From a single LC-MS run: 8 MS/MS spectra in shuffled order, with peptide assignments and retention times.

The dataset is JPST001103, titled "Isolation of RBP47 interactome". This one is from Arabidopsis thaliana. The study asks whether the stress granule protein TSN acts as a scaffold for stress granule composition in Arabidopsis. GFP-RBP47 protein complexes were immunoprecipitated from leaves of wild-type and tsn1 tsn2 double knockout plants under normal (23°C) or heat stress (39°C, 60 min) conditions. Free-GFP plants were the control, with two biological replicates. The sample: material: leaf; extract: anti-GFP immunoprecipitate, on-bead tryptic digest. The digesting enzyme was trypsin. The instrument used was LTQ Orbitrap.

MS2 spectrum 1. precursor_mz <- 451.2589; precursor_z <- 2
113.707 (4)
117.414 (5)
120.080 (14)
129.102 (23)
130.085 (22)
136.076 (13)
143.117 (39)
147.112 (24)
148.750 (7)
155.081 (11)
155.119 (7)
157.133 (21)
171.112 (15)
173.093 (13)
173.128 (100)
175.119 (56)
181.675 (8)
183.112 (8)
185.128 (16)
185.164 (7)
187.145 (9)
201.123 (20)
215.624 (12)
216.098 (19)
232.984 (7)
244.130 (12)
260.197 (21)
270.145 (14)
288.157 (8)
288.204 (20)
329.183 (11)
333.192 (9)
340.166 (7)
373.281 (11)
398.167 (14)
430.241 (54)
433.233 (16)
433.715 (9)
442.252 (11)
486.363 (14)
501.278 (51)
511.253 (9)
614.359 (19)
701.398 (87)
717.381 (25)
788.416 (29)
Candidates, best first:
1) SLSIAPTGR (confidence 99%)
Matched peaks: 173.128: a2 | 701.398: y7 | 175.119: y1 | 430.241: y4 | 501.278: y5 | 157.133: int(IA-CO) | 201.123: b2 | 614.359: y6 | 185.128: int(IA) | 270.145: b3-H2O | 215.624: y4++ | 442.252: precursor-H2O++ | 333.192: y3 | 288.157: b3 | 183.112: b2-H2O
RT: 49.0 min

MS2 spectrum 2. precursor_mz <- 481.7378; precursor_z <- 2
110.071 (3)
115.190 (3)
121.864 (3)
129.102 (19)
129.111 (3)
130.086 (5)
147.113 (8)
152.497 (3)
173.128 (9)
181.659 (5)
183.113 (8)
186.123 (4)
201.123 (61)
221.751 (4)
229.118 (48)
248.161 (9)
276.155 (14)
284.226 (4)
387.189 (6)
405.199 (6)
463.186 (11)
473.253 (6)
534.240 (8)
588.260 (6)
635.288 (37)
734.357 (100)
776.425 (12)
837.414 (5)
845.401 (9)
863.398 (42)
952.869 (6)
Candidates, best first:
1) VEVTEEEK (confidence 99%)
Matched peaks: 734.357: y6 | 201.123: a2 | 229.118: b2 | 863.398: y7 | 635.288: y5 | 129.102: y1-H2O | 276.155: y2 | 147.113: y1 | 534.240: y4 | 387.189: y3-H2O | 405.199: y3 | 130.086: y1-NH3
RT: 31.6 min

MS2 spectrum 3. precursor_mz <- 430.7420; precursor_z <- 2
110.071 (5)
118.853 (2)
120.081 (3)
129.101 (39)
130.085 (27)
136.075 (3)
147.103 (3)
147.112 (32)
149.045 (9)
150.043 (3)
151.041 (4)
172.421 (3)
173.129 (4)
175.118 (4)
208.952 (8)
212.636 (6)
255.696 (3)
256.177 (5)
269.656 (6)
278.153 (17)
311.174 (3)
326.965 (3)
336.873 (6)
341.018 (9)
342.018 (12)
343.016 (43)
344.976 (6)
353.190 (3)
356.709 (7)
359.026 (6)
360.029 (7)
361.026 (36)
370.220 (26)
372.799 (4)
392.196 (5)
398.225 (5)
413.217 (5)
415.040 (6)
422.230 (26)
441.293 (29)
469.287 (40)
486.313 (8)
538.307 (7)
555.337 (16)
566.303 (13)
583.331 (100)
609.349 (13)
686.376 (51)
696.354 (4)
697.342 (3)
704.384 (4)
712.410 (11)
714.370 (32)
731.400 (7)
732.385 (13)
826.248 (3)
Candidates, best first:
1) RVNVNMK (confidence 99%)
Matched peaks: 583.331: b5 | 686.376: a6 | 469.287: b4 | 129.101: y1-H2O | 714.370: b6 | 147.112: y1 | 441.293: a4 | 130.085: y1-NH3 | 422.230: precursor-NH3++ | 370.220: b3 | 278.153: y2 | 555.337: a5 | 566.303: b5-NH3 | 392.196: y3 | 256.177: b2 | 696.354: b6-H2O | 697.342: b6-NH3 | 353.190: b3-NH3
RT: 31.9 min

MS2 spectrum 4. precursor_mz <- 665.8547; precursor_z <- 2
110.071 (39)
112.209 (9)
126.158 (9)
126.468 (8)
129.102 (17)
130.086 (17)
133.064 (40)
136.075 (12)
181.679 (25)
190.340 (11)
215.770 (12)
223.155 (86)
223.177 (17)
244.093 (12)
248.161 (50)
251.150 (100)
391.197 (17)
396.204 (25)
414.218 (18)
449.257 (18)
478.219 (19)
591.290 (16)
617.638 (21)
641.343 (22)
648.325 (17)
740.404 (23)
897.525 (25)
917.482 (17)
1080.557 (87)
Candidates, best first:
1) HLYVQVIDDTK (confidence 99%)
Matched peaks: 251.150: b2 | 1080.557: y9 | 223.155: a2 | 248.161: y2 | 110.071: immonium H | 396.204: b3-H2O | 740.404: b6 | 641.343: b5 | 478.219: y4 | 414.218: b3 | 391.197: int(YVQ) | 917.482: y8 | 130.086: y1-NH3 | 129.102: y1-H2O | 591.290: y5 | 136.075: immonium Y
RT: 62.3 min

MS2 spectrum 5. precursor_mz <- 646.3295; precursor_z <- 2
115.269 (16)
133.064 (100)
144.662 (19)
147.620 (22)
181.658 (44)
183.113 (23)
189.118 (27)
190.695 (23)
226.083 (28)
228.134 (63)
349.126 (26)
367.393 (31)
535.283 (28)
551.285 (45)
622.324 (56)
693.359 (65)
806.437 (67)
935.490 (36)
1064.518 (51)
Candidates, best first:
1) INEELAAAFDAK (confidence 99%)
Matched peaks: 806.437: y8 | 693.359: y7 | 228.134: b2 | 622.324: y6 | 1064.518: y10 | 551.285: y5 | 935.490: y9
RT: 77.2 min

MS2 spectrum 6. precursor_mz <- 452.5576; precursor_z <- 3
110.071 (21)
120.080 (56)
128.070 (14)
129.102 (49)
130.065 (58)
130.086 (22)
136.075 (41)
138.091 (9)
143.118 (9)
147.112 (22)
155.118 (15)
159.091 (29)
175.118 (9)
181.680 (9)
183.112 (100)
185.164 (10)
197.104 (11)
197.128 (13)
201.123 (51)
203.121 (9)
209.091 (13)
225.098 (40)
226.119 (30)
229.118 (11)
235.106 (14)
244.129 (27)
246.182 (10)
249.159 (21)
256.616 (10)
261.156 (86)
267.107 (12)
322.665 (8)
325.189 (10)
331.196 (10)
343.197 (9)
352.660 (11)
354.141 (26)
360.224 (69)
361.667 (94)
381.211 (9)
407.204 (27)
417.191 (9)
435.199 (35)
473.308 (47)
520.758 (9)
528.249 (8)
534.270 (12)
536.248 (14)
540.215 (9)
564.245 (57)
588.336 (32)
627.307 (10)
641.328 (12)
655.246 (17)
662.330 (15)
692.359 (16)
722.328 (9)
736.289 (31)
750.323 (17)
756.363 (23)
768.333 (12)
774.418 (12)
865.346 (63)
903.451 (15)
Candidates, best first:
1) EVSHEWDLVNK (confidence 99%)
Matched peaks: 261.156: y2 | 360.224: y3 | 865.346: b7-H2O | 564.245: b5-H2O | 201.123: a2 | 129.102: y1-H2O | 473.308: y4 | 225.098: int(SH) | 435.199: b4-H2O | 588.336: y5 | 159.091: immonium W | 244.129: y2-NH3 | 354.141: int(SHE) | 130.086: y1-NH3 | 147.112: y1 | 110.071: immonium H | 750.323: b6-H2O | 903.451: y7 | 774.418: y6 | 768.333: b6 | 267.107: int(HE) | 197.104: int(SH-CO) | 229.118: b2 | 343.197: y3-NH3 | 520.758: y8++
RT: 59.0 min

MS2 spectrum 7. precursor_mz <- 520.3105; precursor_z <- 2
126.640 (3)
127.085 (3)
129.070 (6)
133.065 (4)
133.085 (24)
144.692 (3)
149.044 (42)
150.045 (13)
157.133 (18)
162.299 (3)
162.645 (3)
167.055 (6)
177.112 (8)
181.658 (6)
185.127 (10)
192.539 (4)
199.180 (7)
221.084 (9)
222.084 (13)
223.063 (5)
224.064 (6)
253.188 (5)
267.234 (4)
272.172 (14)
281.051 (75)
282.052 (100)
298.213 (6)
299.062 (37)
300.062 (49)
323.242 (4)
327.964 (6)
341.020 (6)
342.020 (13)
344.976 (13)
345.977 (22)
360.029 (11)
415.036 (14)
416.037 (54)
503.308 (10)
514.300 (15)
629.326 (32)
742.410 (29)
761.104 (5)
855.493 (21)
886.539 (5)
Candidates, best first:
1) ALLIDLEPR (confidence 99%)
Matched peaks: 629.326: y5 | 742.410: y6 | 855.493: y7 | 157.133: a2 | 514.300: y4 | 272.172: y2 | 185.127: b2 | 298.213: b3
RT: 92.8 min

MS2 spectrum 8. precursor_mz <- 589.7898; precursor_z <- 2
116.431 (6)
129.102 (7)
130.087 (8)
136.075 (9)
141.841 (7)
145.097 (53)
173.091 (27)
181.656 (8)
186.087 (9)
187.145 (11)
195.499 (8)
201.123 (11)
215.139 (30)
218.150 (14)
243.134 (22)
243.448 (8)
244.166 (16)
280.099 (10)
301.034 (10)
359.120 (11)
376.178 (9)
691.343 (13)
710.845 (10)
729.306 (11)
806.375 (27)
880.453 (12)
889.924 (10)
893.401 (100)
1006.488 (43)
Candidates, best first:
1) TAISDNEMVAK (confidence 99%)
Matched peaks: 893.401: y8 | 145.097: a2 | 1006.488: y9 | 806.375: y7 | 173.091: b2 | 218.150: y2 | 691.343: y6 | 201.123: y2-NH3 | 359.120: int(DNE) | 130.087: y1-NH3 | 129.102: y1-H2O
RT: 46.1 min